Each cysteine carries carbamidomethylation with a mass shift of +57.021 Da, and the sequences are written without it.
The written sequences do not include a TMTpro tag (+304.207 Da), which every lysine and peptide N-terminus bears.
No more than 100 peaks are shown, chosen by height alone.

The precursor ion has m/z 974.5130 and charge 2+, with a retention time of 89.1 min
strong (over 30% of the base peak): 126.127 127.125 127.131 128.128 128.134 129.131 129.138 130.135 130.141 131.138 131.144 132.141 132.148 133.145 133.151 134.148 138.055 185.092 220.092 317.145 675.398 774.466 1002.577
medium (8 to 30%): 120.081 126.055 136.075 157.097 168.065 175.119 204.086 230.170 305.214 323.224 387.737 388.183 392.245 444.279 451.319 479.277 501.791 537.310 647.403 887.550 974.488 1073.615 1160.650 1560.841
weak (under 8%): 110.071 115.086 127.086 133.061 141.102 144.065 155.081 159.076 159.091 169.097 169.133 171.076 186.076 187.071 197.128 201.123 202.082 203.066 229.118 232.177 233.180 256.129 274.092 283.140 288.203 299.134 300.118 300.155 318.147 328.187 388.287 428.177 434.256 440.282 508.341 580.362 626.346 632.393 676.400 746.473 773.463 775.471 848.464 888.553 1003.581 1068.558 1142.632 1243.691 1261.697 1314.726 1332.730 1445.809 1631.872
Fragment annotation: 220.092: y_2; 317.145: y_3; 388.183: y_4; 392.245: b_1; 479.277: b_2; 675.398: b_4; 774.466: b_5; 887.550: b_6; 1002.577: b_7; 1073.615: b_8; 1160.650: b_9; 1261.697: b_10; 1332.730: b_11; 1445.809: b_12; 1560.841: b_13; 1631.872: b_14; 202.082: y_2-H2O; 203.066: y_2-NH3; 299.134: y_3-H2O; 300.118: y_3-NH3; 1142.632: b_9-H2O; 1243.691: b_10-H2O; 1314.726: b_11-H2O; 647.403: a_4; 746.473: a_5; 141.102: AP-CO internal; 157.097: SP-CO internal; 159.076: AS internal; 169.097: AP internal; 169.133: PV-CO internal; 185.092: SP internal; 187.071: DA internal; 197.128: PV internal; 201.123: ID-CO internal; 229.118: ID internal; 256.129: APS internal; 300.155: IDA internal; 328.187: VID internal; 305.214: tag ion; 126.127: tag reporter; 127.125: tag reporter; 127.131: tag reporter; 128.128: tag reporter; 128.134: tag reporter; 129.131: tag reporter; 129.138: tag reporter; 130.135: tag reporter; 130.141: tag reporter; 131.138: tag reporter; 131.144: tag reporter; 132.141: tag reporter; 132.148: tag reporter; 133.145: tag reporter; 133.151: tag reporter; 134.148: tag reporter; 318.147: y_3 M+1; 676.400: b_4 M+1; 775.471: b_5 M+1; 888.553: b_6 M+1; 1003.581: b_7 M+1
Likeliest peptide: SSPVVIDASTAIDAPSN
Match probability: 0.99
Mods: only the fixed ones
Calculated mass: 1947.0121 Da
Share of listed intensity explained: 82%
Backbone bonds with an ion: 14 of 16
Protein: Fibronectin (FN1, P02751)
Neutral mass: 1947.011 Da
Order taken from the database: P3-V4, S16-N17

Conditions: The sample is from Homo sapiens. Proteins were subjected to digestion with trypsin. Instrument and fragmentation method: Orbitrap Exploris 480, HCD.